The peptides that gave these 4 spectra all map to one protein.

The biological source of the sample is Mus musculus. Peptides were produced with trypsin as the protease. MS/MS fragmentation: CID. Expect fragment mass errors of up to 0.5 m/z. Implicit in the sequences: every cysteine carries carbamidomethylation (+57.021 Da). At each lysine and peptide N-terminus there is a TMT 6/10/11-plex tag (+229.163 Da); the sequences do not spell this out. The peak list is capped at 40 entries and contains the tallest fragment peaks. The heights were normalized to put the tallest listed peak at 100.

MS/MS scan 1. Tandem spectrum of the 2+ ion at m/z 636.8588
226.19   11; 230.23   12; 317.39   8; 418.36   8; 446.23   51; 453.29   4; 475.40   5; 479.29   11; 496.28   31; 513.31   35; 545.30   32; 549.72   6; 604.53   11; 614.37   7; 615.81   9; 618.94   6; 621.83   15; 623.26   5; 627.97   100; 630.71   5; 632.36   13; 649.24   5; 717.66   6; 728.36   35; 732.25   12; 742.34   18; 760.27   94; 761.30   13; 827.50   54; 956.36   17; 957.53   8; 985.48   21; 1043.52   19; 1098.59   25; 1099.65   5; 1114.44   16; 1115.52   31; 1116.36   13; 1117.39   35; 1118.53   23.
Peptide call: SEVSQPQLR - 0.99
Peaks accounted for: b1 (317.39), a2 (418.36), b2 (446.23), y4-NH3 (496.28), y4 (513.31), b3 (545.30), b4-H2O (614.37), y5-H2O (623.26), precursor-H2O(2+) (627.97), b4 (632.36), y6 (728.36), b5-H2O (742.34), b5 (760.27), b5 iso1 (761.30), y7 (827.50), y8 (956.36), y8 iso1 (957.53), b7 (985.48), b8 (1098.59), b8 iso1 (1099.65)

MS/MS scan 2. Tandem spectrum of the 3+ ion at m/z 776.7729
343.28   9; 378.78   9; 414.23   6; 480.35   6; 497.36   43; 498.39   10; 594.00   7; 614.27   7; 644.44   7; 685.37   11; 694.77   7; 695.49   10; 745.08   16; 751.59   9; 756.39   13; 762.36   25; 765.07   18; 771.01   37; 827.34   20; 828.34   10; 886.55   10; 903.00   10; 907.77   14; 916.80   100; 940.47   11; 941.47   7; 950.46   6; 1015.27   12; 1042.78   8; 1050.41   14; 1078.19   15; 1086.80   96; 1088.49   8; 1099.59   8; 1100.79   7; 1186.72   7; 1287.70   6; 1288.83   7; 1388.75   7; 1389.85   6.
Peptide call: AGAQGAAAITTSGSTKPPGAR - 0.99
Peaks accounted for: b6(2+) (343.28), b7(2+) (378.78), b8(2+) (414.23), y5-NH3 (480.35), y5 (497.36), y5 iso1 (498.39), y10(2+) (594.00), b5 (614.27), y11(2+) (644.44), b6 (685.37), y12(2+) (694.77), y13(2+) (751.59), b7 (756.39), precursor-H2O(3+) (771.01), b8 (827.34), b8 iso1 (828.34), y17(2+) (886.55), b16(2+) (916.80), b9 (940.47), y18(2+) (950.46), y9 (1099.59), y10 (1186.72), y11 (1287.70), y12 (1388.75), y12 iso1 (1389.85)

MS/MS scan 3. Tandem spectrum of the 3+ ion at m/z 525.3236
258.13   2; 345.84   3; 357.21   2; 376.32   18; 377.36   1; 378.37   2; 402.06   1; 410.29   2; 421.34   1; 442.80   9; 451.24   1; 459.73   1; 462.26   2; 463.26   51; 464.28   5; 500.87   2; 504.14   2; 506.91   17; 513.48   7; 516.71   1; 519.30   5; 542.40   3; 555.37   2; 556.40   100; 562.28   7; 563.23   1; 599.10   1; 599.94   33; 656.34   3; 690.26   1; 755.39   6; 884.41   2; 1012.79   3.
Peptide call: VDLVVEQVSK - 0.99
Peaks accounted for: y4(2+) (345.84), y1 (376.32), y1 iso1 (377.36), b5(2+) (378.37), b6(2+) (442.80), y2 (463.26), y2 iso1 (464.28), b7(2+) (506.91), precursor-H2O(3+) (519.30), b8(2+) (556.40), y3 (562.28), y3 iso1 (563.23), b9(2+) (599.94), b4 (656.34), b5 (755.39)

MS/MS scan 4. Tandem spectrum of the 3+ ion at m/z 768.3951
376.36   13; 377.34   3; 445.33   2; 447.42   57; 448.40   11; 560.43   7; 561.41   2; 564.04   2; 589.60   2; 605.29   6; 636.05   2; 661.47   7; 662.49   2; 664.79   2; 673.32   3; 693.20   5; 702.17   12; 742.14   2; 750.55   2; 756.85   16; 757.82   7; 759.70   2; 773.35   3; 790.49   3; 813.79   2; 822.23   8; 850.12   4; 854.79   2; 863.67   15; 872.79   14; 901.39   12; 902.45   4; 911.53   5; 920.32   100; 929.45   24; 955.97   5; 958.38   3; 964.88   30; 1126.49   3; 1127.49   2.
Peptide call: SQCPAQGPAGSNEETIAK - 0.99
Peaks accounted for: y1 (376.36), y1 iso1 (377.34), y2 (447.42), y2 iso1 (448.40), y3 (560.43), y3 iso1 (561.41), b3 (605.29), b11(2+) (636.05), y4 (661.47), y4 iso1 (662.49), y11(2+) (673.32), y12(2+) or b4 (702.17), b5 (773.35), y5 (790.49), b14(2+) (822.23), y15(2+) (850.12), b15-H2O(2+) (863.67), b15(2+) (872.79), b6 (901.39), b7 (958.38), b17(2+) (964.88), b9 (1126.49), b9 iso1 (1127.49)

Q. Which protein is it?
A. NAC-alpha domain-containing protein 1 (Nacad, Q5SWP3).